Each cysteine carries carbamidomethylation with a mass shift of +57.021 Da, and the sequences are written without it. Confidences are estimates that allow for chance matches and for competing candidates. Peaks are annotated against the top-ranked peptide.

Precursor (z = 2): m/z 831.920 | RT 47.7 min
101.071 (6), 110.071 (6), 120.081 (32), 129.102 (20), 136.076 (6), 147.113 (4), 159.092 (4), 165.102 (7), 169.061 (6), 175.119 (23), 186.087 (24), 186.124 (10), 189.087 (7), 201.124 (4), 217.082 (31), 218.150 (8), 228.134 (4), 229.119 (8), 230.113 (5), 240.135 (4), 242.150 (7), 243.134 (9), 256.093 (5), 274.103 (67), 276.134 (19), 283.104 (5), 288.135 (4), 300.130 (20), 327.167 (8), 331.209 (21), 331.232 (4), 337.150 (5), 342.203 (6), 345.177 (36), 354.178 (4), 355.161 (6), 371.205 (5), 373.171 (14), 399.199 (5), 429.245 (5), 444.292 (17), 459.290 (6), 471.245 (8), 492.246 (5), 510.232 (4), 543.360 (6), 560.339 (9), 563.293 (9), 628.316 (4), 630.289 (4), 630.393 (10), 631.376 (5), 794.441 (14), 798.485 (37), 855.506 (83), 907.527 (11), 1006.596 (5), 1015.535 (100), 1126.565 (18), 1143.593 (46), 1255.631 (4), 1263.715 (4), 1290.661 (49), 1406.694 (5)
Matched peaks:
imm Q	101.071
imm F	120.081
y1+	175.119
a2+	189.087
b2+	217.082
b3-H2O+	256.093
b3+	274.103
internal FQ	276.134
y3+	331.209
a4+	345.177
b4-H2O+	355.161
b4+	373.171
y4+	444.292
y5+	543.360
y11-H2O++	563.293
b6-H2O+	630.289
y6+	630.393
y8+	798.485
y9+	855.506
y10+	1015.535
y11-NH3+	1126.565
y11+	1143.593
y12+	1290.661
Interpretation: SQ[+0.9840]GVFQCGPASVIGVR
Confidence: 99%
From protein: Protein-glutamine gamma-glutamyltransferase E (TGM3, Q08188) | Neutral mass: 1661.825 Da

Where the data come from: The sample derives from Homo sapiens. The proteins were cleaved with trypsin. For these spectra the fragmentation method was HCD.